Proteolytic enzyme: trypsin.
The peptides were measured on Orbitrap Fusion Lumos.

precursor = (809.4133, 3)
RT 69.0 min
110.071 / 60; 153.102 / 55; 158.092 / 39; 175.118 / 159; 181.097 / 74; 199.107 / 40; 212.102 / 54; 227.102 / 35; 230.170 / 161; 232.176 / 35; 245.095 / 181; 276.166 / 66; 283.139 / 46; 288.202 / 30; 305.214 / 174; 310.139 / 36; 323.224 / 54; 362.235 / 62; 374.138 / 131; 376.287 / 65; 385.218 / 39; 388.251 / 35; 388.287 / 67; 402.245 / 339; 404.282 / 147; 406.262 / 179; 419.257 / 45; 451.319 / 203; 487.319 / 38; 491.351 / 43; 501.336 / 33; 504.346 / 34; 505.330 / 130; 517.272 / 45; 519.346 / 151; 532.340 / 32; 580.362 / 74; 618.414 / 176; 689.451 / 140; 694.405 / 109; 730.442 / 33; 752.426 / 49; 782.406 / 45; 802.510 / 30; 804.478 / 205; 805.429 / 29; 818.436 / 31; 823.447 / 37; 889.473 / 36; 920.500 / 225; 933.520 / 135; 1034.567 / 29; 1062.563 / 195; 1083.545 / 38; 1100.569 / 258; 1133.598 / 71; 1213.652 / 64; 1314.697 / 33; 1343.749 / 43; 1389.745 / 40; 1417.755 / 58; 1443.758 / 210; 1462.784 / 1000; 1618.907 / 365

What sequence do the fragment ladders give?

The precursor ion at m/z 809.4133 carries charge 3+, so its neutral mass is 2425.218 Da.

y ladder, starting at 19.018 for water plus a proton, read from the C-terminus:
y1 451.319: +432.301 = K(+304.21)
y2 580.362: +129.043 = E
y3 694.405: +114.043 = N
y4 823.447: +129.042 = E
y5 920.500: +97.053 = P
Gap between the last y ion and the whole peptide (MH+): 1505.73 = unidentified residues

b ions in order from the N-terminus, measured from a proton (1.007):
b1 404.282: +403.275 = V with the terminal +304.21
b2 505.330: +101.048 = T
b3 618.414: +113.084 = L/I
b4 689.451: +71.037 = A
b5 804.478: +115.027 = D
b6 933.520: +129.042 = E
b7 1062.563: +129.043 = E
b8 1133.598: +71.035 = A

Joining the ladders at b 1133.598 and y 920.500: 373.13 = unidentified residues

The steps fix [+304.2071]-VTLADEEA[373.13 Da]PENEK[+304.2071], where a mass stands for residues that they leave open. L is written for L/I.

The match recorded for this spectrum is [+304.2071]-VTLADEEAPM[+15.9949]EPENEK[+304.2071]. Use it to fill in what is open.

- PM[+15.9949]E: calculated 373.131, observed 373.13
Its calculated mass is 2425.218 Da, and the precursor gives 2425.218.

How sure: 99%
Assigned peaks: cleaved tag (305.21), int(PM[+15.9949]E) (374.14), a1+ (376.29), b1+ (404.28), y1+ (451.32), b2-H2O+ (487.32), b2+ (505.33), y2+ (580.36), b3+ (618.41), b4+ (689.45), y3+ (694.41), b5+ (804.48), y4-H2O+ (805.43), y4+ (823.45), y5+ (920.50), b6+ (933.52), a7+ (1034.57), b7+ (1062.56), b8+ (1133.60)